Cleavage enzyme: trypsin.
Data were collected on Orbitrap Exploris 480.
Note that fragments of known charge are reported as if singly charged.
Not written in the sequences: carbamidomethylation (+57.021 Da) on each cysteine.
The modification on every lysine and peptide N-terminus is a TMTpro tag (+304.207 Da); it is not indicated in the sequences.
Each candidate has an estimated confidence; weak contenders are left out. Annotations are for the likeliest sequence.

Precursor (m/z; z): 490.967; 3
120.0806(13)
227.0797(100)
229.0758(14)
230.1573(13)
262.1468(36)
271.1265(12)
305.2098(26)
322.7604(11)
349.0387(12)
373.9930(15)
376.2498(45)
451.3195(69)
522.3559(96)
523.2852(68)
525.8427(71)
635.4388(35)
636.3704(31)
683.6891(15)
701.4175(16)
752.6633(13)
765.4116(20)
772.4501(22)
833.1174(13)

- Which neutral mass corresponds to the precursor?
  Taking the proton mass 1.00728 off the m/z and then multiplying by 3 gives 1469.879 Da.

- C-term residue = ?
  K = lysine.

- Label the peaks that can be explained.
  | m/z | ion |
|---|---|
| 451.3195 | y1 +K |
| 522.3559 | y2 +A |
| 635.4388 | y3 +L |
| 376.2498 | b1 +A |
| 523.2852 | b2 +M(ox) |
| 636.3704 | b3 +L |
| 765.4116 | b4 +E |
| 701.4175 | b4-CH4SO |
| 772.4501 | b5-CH4SO |

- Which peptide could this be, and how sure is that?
  AM(ox)LEALAK [confident]

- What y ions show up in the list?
  y1, y2 and y3.

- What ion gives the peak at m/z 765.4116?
  Identity of m/z 765.4116: b4 - the first 4 residues (AMLE), charge 1+.

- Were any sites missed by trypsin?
  Zero missed sites.

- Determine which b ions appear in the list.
  b1, b2, b3 and b4.